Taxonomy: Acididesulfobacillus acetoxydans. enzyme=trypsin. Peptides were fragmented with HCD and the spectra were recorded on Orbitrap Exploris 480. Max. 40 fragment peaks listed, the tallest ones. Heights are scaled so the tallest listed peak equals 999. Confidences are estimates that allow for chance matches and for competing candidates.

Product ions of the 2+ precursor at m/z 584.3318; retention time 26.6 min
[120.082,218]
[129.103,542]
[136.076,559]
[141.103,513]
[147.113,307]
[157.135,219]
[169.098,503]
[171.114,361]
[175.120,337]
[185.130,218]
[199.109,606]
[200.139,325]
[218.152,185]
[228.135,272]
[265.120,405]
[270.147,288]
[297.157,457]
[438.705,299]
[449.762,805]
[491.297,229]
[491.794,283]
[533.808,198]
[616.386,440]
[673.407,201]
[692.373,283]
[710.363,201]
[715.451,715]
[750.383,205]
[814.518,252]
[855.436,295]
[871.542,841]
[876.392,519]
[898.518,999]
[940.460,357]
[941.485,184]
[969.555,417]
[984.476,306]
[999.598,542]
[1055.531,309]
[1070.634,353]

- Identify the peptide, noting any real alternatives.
  TPAPQWNLIK (very high, 99%)

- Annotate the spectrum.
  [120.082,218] [?]
[129.103,542] [y1-H2O+]
[136.076,559] [?]
[141.103,513] [?]
[147.113,307] [y1+]
[157.135,219] [?]
[169.098,503] [?]
[171.114,361] [a2+]
[175.120,337] [?]
[185.130,218] [?]
[199.109,606] [b2+]
[200.139,325] [?]
[218.152,185] [?]
[228.135,272] [?]
[265.120,405] [?]
[270.147,288] [b3+]
[297.157,457] [internal APQ]
[438.705,299] [?]
[449.762,805] [y7++]
[491.297,229] [?]
[491.794,283] [?]
[533.808,198] [y9++]
[616.386,440] [?]
[673.407,201] [y5+]
[692.373,283] [?]
[710.363,201] [?]
[715.451,715] [?]
[750.383,205] [?]
[814.518,252] [?]
[855.436,295] [?]
[871.542,841] [?]
[876.392,519] [?]
[898.518,999] [y7+]
[940.460,357] [?]
[941.485,184] [?]
[969.555,417] [y8+]
[984.476,306] [?]
[999.598,542] [?]
[1055.531,309] [?]
[1070.634,353] [?]

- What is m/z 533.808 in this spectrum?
  That peak, m/z 533.808, is y9++: the last 9 residues (PAPQWNLIK), charge 2+.

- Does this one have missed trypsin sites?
  Missed sites: 0.